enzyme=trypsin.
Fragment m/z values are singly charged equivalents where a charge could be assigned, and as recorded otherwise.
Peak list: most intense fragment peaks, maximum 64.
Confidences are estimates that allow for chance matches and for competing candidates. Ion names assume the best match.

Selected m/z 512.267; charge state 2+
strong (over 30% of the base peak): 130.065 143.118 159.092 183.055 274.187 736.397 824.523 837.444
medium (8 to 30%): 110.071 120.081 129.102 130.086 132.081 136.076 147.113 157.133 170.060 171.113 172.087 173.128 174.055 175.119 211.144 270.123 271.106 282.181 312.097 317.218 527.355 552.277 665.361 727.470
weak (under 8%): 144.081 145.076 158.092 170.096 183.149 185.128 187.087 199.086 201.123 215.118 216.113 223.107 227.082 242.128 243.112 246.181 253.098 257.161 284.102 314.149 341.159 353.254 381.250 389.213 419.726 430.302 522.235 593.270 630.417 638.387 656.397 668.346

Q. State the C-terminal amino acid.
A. R = arginine.

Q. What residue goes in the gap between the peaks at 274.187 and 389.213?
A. Between the peaks lies a gap of 115.026, matching aspartate (D), for which the residue mass is 115.027.

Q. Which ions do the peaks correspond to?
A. 175.12 (y1), 274.19 (y2), 389.21 (y3), 552.28 (y4), 665.36 (y5), 736.40 (y6), 837.44 (y7), 158.09 (y1-NH3), 257.16 (y2-NH3), 270.12 (b2-H2O), 341.16 (b3-H2O), 136.08 (imm. Y), 159.09 (imm. W)

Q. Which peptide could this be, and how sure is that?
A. WTALYDVR (0.99)

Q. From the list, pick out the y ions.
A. y1, y2, y3, y4, y5, y6 and y7.